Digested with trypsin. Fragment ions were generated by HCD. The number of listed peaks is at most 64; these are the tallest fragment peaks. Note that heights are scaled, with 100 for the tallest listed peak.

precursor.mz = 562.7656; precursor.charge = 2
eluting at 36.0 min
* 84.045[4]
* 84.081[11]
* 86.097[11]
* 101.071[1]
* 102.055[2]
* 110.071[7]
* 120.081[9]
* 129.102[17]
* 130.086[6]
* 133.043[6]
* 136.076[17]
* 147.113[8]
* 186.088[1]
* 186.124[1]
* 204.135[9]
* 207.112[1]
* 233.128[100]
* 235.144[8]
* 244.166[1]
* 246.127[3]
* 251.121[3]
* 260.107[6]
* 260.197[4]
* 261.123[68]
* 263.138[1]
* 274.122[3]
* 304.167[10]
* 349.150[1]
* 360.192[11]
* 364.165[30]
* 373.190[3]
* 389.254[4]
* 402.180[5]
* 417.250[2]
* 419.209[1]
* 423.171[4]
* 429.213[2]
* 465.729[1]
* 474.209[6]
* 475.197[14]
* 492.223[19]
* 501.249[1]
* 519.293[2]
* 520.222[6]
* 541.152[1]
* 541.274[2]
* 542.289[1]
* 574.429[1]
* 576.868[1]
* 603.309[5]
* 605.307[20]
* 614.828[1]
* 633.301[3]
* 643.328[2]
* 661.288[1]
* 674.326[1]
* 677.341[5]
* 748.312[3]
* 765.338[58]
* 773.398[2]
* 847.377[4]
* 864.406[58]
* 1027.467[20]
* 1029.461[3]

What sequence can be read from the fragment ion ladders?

The precursor at m/z 562.7656, charge 2+, has a neutral mass of 1123.517 Da.

Take water plus a proton (19.018) as the start and read the y series from the C-terminus:
y1 147.113: +128.095 = K
y2 204.135: +57.022 = G
y3 364.165: +160.030 = C(+57.02)
y4 492.223: +128.058 = Q
y5 605.307: +113.084 = L/I
y6 765.338: +160.031 = C(+57.02)
y7 864.406: +99.068 = V
y8 1027.467: +163.061 = Y
Spacing between the final y ion and MH+: 97.06 = P

b ladder (N-terminus first), start = proton (1.007):
b2 261.123: +260.116 = a gap, perhaps L/I + M(+15.99), or P + Y
b3 360.192: +99.069 = V
b4 520.222: +160.030 = C(+57.02)
b5 633.301: +113.079 = L/I

For the matched peptide, PYVC[Carbamidomethyl]IQC[Carbamidomethyl]GK, the calculated mass is 1123.515 Da. These steps cannot tell L from I.

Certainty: 0.99
Peak annotations:
147.113,y1
204.135,y2
364.165,y3
492.223,y4
605.307,y5
765.338,y6
864.406,y7
1027.467,y8
261.123,b2
360.192,b3
520.222,b4
633.301,b5
129.102,y1-H2O
130.086,y1-NH3
186.124,y2-H2O
474.209,y4-H2O
475.197,y4-NH3
748.312,y6-NH3
847.377,y7-NH3
233.128,a2
235.144,int. YV-CO
246.127,int. C[Carbamidomethyl]I-CO
260.107,int. VC[Carbamidomethyl]
263.138,int. YV
274.122,int. C[Carbamidomethyl]I
373.190,int. VC[Carbamidomethyl]I
402.180,int. C[Carbamidomethyl]IQ
423.171,int. YVC[Carbamidomethyl]
501.249,int. VC[Carbamidomethyl]IQ
84.045,imm(Q-NH3)
84.081,imm(K-NH3)
86.097,imm(L/I)
101.071,imm(Q)
133.043,imm(C(cam))
136.076,imm(Y)